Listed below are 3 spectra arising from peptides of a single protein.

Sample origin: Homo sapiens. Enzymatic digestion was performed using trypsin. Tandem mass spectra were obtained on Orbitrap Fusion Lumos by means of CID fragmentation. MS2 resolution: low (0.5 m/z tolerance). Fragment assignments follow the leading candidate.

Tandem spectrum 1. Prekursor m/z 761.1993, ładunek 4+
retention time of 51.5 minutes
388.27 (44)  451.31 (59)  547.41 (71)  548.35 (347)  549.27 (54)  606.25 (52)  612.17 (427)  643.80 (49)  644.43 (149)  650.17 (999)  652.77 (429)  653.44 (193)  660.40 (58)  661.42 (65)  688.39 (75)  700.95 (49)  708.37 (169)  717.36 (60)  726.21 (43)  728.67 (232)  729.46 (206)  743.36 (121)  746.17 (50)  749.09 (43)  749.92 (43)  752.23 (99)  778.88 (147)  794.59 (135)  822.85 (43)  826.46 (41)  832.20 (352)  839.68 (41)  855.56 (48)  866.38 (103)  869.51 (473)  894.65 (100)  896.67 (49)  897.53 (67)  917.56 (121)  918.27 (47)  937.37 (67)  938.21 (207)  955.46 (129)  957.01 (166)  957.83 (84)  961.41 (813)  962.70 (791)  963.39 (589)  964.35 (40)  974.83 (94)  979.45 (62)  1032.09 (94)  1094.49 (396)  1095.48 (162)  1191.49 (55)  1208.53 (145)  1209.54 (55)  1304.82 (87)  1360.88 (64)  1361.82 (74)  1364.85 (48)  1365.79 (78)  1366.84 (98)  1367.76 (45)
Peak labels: 451.31 [y1], 548.35 [y2], 661.42 [y3], 547.41 [y4²⁺], 1304.82 [y6], 917.56 [y8²⁺], 612.17 [y8³⁺], 650.17 [y9³⁺], 1032.09 [y10²⁺], 778.88 [y13³⁺], 708.37 [b4], 866.38 [b6], 979.45 [b7], 1094.49 [b8], 1208.53 [b9], 653.44 [b10²⁺], 869.51 [b11²⁺], 794.59 [b14³⁺], 832.20 [b15³⁺], 961.41 [b7-H2O], 644.43 [y3-NH3 or b10-H2O²⁺], 974.83 [y9²⁺ or b13²⁺], 549.27 [y2 M+1], 1095.48 [b8 M+1], 1209.54 [b9 M+1]
Best hit: (tmtpro)-NSSDSAIDNPK(tmtpro)PNK(tmtpro)LPK(tmtpro) [0.99]

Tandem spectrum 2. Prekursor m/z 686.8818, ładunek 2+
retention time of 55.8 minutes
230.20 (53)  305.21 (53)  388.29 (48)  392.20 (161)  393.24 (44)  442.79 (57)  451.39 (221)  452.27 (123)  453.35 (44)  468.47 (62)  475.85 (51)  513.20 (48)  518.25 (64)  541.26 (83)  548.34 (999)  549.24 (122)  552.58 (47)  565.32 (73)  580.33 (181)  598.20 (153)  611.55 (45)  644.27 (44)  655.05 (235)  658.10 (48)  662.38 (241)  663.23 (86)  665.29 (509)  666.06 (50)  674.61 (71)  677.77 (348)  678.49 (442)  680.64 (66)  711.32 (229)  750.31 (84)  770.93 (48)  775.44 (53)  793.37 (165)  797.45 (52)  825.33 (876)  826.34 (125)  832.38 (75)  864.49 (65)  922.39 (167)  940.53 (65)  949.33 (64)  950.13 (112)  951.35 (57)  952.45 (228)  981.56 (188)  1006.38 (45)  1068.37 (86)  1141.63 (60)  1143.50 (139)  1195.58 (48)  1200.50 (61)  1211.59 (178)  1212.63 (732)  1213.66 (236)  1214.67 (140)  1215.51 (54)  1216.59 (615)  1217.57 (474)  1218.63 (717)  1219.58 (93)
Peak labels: 451.39 [y1], 548.34 [y2], 662.38 [y3], 775.44 [y4], 388.29 [y4²⁺], 832.38 [y5], 981.56 [y6], 392.20 [b1], 541.26 [b2], 598.20 [b3], 711.32 [b4], 825.33 [b5], 922.39 [b6], 580.33 [b3-H2O], 513.20 [a2], 797.45 [a5], 677.77 [precursor-H2O²⁺], 393.24 [b1 M+1], 549.24 [y2 M+1], 663.23 [y3 M+1], 826.34 [b5 M+1]
Best hit: (tmtpro)-SC(mmts)GLNPK(tmtpro) [0.99]

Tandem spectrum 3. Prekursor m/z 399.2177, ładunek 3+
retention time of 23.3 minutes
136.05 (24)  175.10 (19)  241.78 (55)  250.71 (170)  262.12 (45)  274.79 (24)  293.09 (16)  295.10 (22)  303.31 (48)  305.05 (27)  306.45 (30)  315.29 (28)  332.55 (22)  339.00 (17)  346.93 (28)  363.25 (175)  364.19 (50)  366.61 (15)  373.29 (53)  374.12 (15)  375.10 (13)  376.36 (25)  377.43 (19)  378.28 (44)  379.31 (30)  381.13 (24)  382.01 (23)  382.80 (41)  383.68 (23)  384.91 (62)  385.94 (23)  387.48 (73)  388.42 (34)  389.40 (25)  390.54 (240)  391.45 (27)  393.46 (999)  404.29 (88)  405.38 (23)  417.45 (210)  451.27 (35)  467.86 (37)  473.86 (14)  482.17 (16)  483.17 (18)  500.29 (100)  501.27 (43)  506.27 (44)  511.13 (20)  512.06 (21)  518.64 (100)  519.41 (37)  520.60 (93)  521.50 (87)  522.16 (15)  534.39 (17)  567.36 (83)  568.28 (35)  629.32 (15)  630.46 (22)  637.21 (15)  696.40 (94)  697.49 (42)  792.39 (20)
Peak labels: 262.12 [y2], 363.25 [y3], 500.29 [y4], 250.71 [y4²⁺], 629.32 [y5], 315.29 [y5²⁺], 792.39 [y6], 404.29 [b1], 567.36 [b2], 696.40 [b3], 417.45 [b4²⁺], 467.86 [b5²⁺], 376.36 [a1], 393.46 [precursor-H2O³⁺], 136.05 [imm Y], 364.19 [y3 M+1], 405.38 [b1 M+1], 501.27 [y4 M+1], 568.28 [b2 M+1], 697.49 [b3 M+1]
Best hit: (tmtpro)-VYEHTSR [0.99]

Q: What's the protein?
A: Transcriptional regulator ATRX (ATRX, P46100).